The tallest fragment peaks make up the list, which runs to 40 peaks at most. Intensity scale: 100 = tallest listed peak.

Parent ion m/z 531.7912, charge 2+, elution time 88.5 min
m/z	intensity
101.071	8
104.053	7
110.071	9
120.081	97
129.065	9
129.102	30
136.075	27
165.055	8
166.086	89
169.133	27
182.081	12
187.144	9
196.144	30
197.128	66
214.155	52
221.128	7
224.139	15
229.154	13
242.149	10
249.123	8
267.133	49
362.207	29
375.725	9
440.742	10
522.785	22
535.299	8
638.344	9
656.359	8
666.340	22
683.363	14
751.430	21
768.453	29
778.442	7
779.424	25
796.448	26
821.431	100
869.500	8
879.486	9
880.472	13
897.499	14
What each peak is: 166.09 y1 +F; 267.13 y2 +T; 821.43 y7; 242.15 b2 +QL; 683.36 b6; 796.45 b7 +I; 897.50 b8 +T; 249.12 y2-H2O; 362.21 y3-H2O; 224.14 b2-H2O; 535.30 b5-NH3; 666.34 b6-NH3; 778.44 b7-H2O; 779.42 b7-NH3; 879.49 b8-H2O; 880.47 b8-NH3; 440.74 b8-NH3^2; 101.07 a1; 214.16 a2; 768.45 a7; 869.50 a8; 522.79 p-H2O^2; 104.05 imm. M; 120.08 imm. F
Candidate peptides:
#1 QLPRGMITF: 99%
Mods: none; Formula: C48H79N13O12S; Precursor mass error: -1.3 ppm; Intensity explained: 69%; Source protein: Plasminogen receptor (KT) (PLGRKT, Q9HBL7); Protein positions: 122-130

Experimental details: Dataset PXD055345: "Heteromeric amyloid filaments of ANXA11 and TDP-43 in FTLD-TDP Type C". Organism: Homo sapiens. Enzyme: chymotrypsin. Peptides were fragmented with HCD and the spectra were recorded on Q Exactive Plus.